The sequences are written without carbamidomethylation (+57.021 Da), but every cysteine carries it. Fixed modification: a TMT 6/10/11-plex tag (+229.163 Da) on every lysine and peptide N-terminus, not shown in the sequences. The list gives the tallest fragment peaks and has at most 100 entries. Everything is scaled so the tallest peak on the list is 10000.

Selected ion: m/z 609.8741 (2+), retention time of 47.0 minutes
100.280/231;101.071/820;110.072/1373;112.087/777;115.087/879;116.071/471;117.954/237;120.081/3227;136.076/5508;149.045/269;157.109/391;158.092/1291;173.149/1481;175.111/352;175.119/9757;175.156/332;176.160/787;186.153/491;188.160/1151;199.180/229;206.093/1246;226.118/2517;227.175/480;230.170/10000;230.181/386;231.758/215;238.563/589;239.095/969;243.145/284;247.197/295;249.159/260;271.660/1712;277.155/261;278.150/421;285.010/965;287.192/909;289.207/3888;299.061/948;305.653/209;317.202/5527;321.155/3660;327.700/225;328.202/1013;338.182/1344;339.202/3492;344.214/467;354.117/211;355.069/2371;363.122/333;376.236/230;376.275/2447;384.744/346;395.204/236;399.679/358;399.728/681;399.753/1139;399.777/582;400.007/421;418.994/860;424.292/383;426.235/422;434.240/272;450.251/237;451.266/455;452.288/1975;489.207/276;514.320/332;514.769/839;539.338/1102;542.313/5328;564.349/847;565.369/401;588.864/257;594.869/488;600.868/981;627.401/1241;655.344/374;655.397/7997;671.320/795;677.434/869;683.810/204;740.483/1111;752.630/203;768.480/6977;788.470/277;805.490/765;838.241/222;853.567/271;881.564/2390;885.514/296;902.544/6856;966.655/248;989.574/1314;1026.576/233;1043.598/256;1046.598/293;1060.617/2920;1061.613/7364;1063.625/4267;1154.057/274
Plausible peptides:
#1 SPQLLIYR | 50%
#2 SPQILIYR | 50%
These differ only by I and L, which have the same mass.
Observed mass: 1217.734 Da
Peak annotations (first sequence): [(175.119, "y1"), (338.182, "y2"), (451.266, "y3"), (564.349, "y4"), (677.434, "y5"), (805.490, "y6"), (902.544, "y7"), (317.202, "b1"), (542.313, "b3"), (655.397, "b4"), (768.480, "b5"), (881.564, "b6"), (157.109, "y1-H2O"), (158.092, "y1-NH3"), (321.155, "y2-NH3"), (434.240, "y3-NH3"), (788.470, "y6-NH3"), (885.514, "y7-NH3"), (289.207, "a1"), (514.320, "a3"), (627.401, "a4"), (740.483, "a5"), (853.567, "a6"), (600.868, "precursor-H2O 2+"), (199.180, "internal LL-CO"), (226.118, "internal PQ"), (227.175, "internal LL"), (249.159, "internal IY-CO"), (277.155, "internal IY"), (339.202, "internal PQL"), (452.288, "internal PQLL"), (565.369, "internal PQLLI"), (101.071, "Q immonium"), (112.087, "R-NH3 immonium"), (136.076, "Y immonium"), (230.170, "intact tag")]

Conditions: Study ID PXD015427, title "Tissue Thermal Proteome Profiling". The material is from Rattus norvegicus. For digestion, trypsin was used. Fragmentation: HCD; instrument: Q Exactive.